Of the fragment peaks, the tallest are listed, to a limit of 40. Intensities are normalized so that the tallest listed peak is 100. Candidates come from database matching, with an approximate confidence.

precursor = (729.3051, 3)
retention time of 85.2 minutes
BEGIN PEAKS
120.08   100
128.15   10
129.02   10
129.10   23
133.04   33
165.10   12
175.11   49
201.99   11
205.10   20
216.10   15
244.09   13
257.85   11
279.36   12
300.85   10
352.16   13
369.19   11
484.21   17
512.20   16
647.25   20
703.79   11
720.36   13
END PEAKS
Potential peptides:
1. FGFC[Carbamidomethyl]PM[Oxidation]AAHEEIC[Carbamidomethyl]TTNEGV (moderate)
2. FGFC[Carbamidomethyl]PMAAH[Oxidation]EEIC[Carbamidomethyl]TTNEGV (very low)
3. FGFC[Carbamidomethyl]P[Oxidation]MAAHEEIC[Carbamidomethyl]TTNEGV (very low)
From protein: Fibronectin (FN1, P02751) | Position in protein: 458-476 | Protein's organism: Homo sapiens | Measured neutral mass: 2184.893 Da
Ions assigned (best match):
  120.08 imm F
  133.04 imm C(cam)
  175.11 y2
  205.10 b2
  244.09 internal NE
  352.16 b3
  512.20 b4
  647.25 b11²⁺
  703.79 b12²⁺

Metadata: The biological material was derived from Homo sapiens. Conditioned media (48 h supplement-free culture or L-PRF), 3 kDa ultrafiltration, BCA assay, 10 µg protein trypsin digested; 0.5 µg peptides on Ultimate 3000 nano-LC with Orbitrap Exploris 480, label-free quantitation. Sample details: material: L-PRF conditioned medium; extract: conditioned medium, 3 kDa ultrafiltration. Digest: trypsin. Fragmentation | HCD.